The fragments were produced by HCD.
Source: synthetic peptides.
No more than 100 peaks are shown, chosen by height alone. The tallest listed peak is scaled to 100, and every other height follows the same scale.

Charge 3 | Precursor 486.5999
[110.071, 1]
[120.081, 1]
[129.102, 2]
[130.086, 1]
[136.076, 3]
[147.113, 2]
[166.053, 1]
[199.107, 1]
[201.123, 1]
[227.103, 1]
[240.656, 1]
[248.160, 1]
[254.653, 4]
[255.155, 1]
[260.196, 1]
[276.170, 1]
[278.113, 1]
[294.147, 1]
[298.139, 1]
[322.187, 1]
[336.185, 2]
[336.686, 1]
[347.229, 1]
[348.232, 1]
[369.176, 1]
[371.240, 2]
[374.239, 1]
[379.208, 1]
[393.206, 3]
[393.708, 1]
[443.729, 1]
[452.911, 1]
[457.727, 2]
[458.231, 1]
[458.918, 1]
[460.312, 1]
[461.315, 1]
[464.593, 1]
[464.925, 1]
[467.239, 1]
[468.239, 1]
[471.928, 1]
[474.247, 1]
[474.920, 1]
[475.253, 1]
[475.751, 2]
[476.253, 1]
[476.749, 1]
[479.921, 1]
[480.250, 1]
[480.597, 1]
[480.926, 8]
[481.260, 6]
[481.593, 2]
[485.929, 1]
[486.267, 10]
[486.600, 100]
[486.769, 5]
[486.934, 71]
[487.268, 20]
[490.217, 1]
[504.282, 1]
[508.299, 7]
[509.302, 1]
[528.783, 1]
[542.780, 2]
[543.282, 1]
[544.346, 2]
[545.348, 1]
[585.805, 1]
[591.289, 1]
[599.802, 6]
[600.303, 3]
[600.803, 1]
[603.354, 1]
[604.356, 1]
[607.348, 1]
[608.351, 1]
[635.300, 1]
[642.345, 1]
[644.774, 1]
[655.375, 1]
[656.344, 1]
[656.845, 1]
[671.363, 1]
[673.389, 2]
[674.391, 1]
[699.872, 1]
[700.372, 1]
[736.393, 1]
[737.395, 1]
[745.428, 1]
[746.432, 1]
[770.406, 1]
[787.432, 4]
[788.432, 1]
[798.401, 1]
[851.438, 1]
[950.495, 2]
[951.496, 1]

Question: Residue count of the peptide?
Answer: Its length is 12 residues.

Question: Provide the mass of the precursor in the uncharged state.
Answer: 1456.778 Da, calculated as (m/z − 1.00728) × 3.

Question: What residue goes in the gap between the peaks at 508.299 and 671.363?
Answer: The separation is 163.064, consistent with tyrosine (Y) at residue mass 163.063.

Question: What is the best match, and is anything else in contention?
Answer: RTLHYNEGLNIK (very strong, 99%)

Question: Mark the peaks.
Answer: 147.113: y(1); 260.196: y(2); 374.239: y(3); 544.346: y(5); 673.389: y(6); 787.432: y(7); 950.495: y(8); 475.751: y(8)²⁺; 371.240: b(3); 508.299: b(4); 254.653: b(4)²⁺; 671.363: b(5); 336.185: b(5)²⁺; 393.206: b(6)²⁺; 457.727: b(7)²⁺; 542.780: b(9)²⁺; 599.802: b(10)²⁺; 656.344: b(11)²⁺; 129.102: y(1)-H2O; 130.086: y(1)-NH3; 655.375: y(6)-H2O; 770.406: y(7)-NH3; 467.239: y(8)-NH3²⁺; 642.345: y(11)-H2O²⁺; 591.289: b(10)-NH3²⁺; 480.597: parent-H2O³⁺; 480.926: parent-NH3³⁺; 486.600: parent³⁺; 278.113: internal YN; 110.071: immonium H; 136.076: immonium Y; 255.155: b(4)²⁺ 13C; 336.686: b(5)²⁺ 13C; 393.708: b(6)²⁺ 13C; 458.231: b(7)²⁺ 13C; 476.253: y(8)²⁺ 13C; 481.260: parent-NH3³⁺ 13C; 481.593: parent-NH3³⁺ 13C2; 486.934: parent³⁺ 13C; 487.268: parent³⁺ 13C2; 509.302: b(4) 13C; 543.282: b(9)²⁺ 13C; 545.348: y(5) 13C; 600.303: b(10)²⁺ 13C; 600.803: b(10)²⁺ 13C2; 656.845: b(11)²⁺ 13C; 674.391: y(6) 13C; 788.432: y(7) 13C; 951.496: y(8) 13C